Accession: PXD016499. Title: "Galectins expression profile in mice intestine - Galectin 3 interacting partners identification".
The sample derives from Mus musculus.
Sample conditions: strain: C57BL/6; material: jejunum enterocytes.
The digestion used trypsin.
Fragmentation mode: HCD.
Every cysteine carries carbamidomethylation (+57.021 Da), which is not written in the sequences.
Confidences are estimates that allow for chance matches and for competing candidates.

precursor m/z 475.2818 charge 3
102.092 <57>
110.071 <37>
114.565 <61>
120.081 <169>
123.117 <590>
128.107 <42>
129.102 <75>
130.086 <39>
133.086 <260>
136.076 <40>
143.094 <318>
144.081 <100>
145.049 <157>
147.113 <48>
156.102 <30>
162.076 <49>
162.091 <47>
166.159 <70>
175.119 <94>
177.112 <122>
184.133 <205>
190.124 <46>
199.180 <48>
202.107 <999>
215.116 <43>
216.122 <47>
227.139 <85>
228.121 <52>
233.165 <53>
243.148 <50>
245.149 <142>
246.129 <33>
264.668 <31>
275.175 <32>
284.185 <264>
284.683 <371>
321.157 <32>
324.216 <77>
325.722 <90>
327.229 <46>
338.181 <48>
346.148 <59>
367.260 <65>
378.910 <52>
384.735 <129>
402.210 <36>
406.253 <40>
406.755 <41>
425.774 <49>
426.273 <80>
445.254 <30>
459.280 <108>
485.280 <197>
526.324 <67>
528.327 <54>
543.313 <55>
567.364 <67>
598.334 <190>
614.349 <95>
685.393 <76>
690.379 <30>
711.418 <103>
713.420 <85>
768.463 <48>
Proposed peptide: KITEAAVLLFYR, probability 90%
Formula: C68H110N16O17; Theoretical neutral mass: 1422.8235 Da; Error: +0.1 ppm; Cleavages seen: 6 of 11; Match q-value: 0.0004; Order taken from the database: K1-A5, L9-F10
Peak labels: 175.119: y1+ +R | 338.181: y2+ +Y | 598.334: y4+ +LF | 711.418: y5+ +L | 543.313: b5+ | 614.349: b6+ +A | 713.420: b7+ +V | 321.157: y2-NH3+ | 120.081: imm. F | 136.076: imm. Y